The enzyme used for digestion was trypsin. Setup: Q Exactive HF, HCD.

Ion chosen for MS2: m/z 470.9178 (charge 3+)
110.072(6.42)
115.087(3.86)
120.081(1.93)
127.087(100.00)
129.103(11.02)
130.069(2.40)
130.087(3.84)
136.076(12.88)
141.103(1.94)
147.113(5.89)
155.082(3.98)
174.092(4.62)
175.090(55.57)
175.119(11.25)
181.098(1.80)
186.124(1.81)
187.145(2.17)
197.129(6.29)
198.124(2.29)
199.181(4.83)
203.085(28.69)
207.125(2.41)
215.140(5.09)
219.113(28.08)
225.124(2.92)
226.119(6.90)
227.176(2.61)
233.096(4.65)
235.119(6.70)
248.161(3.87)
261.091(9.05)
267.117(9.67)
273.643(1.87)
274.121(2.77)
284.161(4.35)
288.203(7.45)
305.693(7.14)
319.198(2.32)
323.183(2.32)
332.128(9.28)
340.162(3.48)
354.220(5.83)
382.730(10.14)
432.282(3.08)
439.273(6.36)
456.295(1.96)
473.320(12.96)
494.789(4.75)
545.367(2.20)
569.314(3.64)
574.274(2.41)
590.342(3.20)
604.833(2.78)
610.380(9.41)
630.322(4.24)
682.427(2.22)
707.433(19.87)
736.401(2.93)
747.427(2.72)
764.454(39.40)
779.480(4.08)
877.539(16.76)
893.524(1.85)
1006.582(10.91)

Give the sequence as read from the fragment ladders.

Precursor m/z 470.9178, charge 3+, neutral mass 1409.732 Da.

y series read C-terminus first; origin at water plus a proton (19.018):
y1 175.119: +156.101 = R
y2 288.203: +113.084 = L/I
y3 473.320: +185.117 = K(+57.02)
y4 610.380: +137.060 = H
y5 707.433: +97.053 = P
y6 764.454: +57.021 = G
y7 877.539: +113.085 = L/I
y8 1006.582: +129.043 = E
Step from the last y ion to MH+: 404.16 = a gap, left open

The b series is read from the N-terminus and starts from a proton (1.007):
b2 203.085: +202.078 = a mass that would fit A + M, or D + S, or T + T
b3 274.121: +71.036 = A

Given the precursor mass, the b ion at 274.121 and the y ion at 1006.582 break bonds that are 131.04 apart: M

What the steps support is <202.078>AMELGPHK[Carbamidomethyl]LR; they leave the rest open. L is written for L/I.

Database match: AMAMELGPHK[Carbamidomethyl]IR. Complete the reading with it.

202.078 Da is AM, whose residues add up to 202.078.
Peptide mass: 1409.727 Da (calculated).

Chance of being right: 90%
Peak identities: y1 at 175.119, y2 at 288.203, y3 at 473.320, y4 at 610.380, y4^2 at 305.693, y5 at 707.433, y5^2 at 354.220, y6 at 764.454, y6^2 at 382.730, y7 at 877.539, y7^2 at 439.273, y8 at 1006.582, y9^2 at 569.314, y10^2 at 604.833, b2 at 203.085, b3 at 274.121, y3-NH3 at 456.295, y6-NH3 at 747.427, y8-H2O^2 at 494.789, a2 at 175.090, GP-CO internal at 127.087, GP internal at 155.082, PH-CO internal at 207.125, ME-CO internal at 233.096, PH internal at 235.119, ME internal at 261.091, HK[Carbamidomethyl] internal at 323.183, AME internal at 332.128, Imm-H at 110.072